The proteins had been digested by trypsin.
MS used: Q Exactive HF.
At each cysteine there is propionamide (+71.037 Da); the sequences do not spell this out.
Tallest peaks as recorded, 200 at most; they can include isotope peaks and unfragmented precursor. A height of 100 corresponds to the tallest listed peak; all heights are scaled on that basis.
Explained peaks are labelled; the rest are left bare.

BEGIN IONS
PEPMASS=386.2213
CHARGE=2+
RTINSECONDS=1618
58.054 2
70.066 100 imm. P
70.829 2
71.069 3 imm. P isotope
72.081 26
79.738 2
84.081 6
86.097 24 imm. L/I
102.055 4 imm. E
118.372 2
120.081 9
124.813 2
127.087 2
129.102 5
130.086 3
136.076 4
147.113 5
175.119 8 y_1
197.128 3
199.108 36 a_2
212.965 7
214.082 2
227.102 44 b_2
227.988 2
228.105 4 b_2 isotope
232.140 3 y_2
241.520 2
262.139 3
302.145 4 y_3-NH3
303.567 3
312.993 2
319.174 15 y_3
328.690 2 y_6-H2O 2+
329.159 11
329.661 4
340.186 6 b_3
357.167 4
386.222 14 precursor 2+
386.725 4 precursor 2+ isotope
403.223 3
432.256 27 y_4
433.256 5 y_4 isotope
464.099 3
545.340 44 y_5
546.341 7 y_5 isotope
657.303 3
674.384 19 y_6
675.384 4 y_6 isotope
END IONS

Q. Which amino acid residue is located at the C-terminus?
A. It is arginine (R).

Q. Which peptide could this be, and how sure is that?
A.
* PEIISGR (confidence 99%)